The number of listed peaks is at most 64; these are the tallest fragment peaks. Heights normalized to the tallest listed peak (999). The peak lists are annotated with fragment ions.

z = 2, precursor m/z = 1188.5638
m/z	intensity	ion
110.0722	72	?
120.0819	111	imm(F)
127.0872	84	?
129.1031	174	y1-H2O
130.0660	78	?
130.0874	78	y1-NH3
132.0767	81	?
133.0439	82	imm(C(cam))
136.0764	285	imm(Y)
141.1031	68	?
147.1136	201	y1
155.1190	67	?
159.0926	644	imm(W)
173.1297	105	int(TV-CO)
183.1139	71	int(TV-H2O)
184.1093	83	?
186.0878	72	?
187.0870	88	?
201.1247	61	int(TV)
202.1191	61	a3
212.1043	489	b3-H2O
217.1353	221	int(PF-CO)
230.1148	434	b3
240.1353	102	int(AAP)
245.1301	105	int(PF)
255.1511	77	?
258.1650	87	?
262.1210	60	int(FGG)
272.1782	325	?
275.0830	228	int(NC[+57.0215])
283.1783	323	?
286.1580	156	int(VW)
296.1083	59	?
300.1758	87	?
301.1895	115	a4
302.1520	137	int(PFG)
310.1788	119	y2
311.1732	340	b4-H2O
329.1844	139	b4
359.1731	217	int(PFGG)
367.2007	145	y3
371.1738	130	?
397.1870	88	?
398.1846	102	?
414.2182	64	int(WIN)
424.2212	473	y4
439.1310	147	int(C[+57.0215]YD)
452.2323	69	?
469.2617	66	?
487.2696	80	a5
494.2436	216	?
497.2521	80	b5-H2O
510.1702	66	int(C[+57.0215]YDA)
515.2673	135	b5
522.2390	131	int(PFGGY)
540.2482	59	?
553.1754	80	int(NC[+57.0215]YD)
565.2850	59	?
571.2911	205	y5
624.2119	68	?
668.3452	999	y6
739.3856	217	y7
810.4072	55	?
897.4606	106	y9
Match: AGTVWINC[+57.0215]YDALDSAAPFGGYK [near certain]
Chemical formula: C108H154N26O33S
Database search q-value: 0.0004
Neutral mass: 2375.113 Da
Order not fixed by the main ion series: A1-T3, I6-D13, S14-A15

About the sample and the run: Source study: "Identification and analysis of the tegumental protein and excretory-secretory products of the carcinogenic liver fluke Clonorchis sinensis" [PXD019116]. Organisms in this study: Rattus norvegicus and Clonorchis sinensis. Sample details: time: adult stage. Digestion: trypsin. Which instrument? LTQ Orbitrap Elite.